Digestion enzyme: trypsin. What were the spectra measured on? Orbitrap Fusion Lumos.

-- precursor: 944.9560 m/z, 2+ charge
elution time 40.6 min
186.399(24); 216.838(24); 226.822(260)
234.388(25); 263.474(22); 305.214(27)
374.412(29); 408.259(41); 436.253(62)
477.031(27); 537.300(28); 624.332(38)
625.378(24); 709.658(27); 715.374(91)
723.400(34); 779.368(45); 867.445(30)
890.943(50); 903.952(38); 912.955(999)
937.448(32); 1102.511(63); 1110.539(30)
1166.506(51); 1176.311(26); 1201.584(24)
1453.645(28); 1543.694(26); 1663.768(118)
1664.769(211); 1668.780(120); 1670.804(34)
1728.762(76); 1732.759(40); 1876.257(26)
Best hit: (tmtpro)-MTSVGSQDTTGPM(ox)TR
Est. probability: 90%
Chemical formula: C69[13C]7H130N20[15N]2O29S2; Precursor error: -0.9 ppm; Share of listed intensity explained: 56%; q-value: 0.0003; Neutral mass: 1887.897 Da; Residues whose order the peaks leave open: G5-S6, Q7-D8, T9-R15
Fragment annotation: 779.368 y7 | 1166.506 y11 | 1453.645 y14 | 436.253 b1 | 537.300 b2 | 624.332 b3 | 723.400 b4 | 867.445 b6 | 1110.539 b8 | 715.374 y7-CH4SO | 1102.511 y11-CH4SO | 1201.584 y12-CH4SO | 408.259 a1 | 912.955 precursor-CH4SO(2+) | 305.214 intact tag